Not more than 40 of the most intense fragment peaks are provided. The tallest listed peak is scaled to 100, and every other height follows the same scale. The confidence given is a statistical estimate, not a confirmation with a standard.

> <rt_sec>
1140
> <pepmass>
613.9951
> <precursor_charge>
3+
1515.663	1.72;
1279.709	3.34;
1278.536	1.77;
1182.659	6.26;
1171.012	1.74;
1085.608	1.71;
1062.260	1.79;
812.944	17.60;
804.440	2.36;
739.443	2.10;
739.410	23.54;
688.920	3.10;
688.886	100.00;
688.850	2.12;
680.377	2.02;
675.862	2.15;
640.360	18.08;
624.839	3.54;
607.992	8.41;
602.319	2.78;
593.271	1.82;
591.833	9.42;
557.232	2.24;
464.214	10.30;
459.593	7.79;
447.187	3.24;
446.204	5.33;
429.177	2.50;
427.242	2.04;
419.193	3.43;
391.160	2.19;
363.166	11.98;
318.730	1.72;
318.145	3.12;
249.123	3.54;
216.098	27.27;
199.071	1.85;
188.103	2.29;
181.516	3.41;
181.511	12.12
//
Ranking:
1. TNFTPPPPKREQATQK 0.90
Mods: none
Calculated mass: 1838.9639 Da
Precursor error: -0.2 ppm
Matched intensity: 80%
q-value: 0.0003
Organism: Chlamydomonas reinhardtii
Observed mass: 1838.963 Da
Residues the ladder does not order: T1-N2, P8-K16
Annotation: 1085.608 -> y(9); 1182.659 -> y(10); 591.833 -> y(10)^2; 1279.709 -> y(11); 640.360 -> y(11)^2; 688.886 -> y(12)^2; 739.410 -> y(13)^2; 812.944 -> y(14)^2; 216.098 -> b(2); 363.166 -> b(3); 464.214 -> b(4); 680.377 -> y(12)-NH3^2; 199.071 -> b(2)-NH3; 446.204 -> b(4)-H2O; 447.187 -> b(4)-NH3; 688.850 -> b(12)-NH3^2; 188.103 -> a(2); 607.992 -> p-H2O^3; 249.123 -> internal FT

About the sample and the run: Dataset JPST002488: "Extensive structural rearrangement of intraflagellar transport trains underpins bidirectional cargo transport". Biological source: Chlamydomonas reinhardtii. Deciliated cilia cross-linked in situ with 1 mM DSSO, acetone precipitated, reduced, alkylated, digested with trypsin/LysC, C18 desalted, fractionated by Superdex 30 size exclusion chromatography; Orbitrap Eclipse LC-MS with FAIMS at several compensation voltages. Conditions of this sample: strain: CC-4422 (dhc1b-3, mt+); genotype: dhc1b-3 temperature-sensitive dynein-2 heavy chain mutant; material: cilia; treatment: 34 °C for 10 hours, in situ DSSO cross-linking; medium: Tris-acetate-phosphate (TAP); extract: DSSO cross-linked peptides, size exclusion chromatography fraction; fraction: SEC B12. The digesting enzyme was trypsin. Source instrument: Orbitrap Eclipse.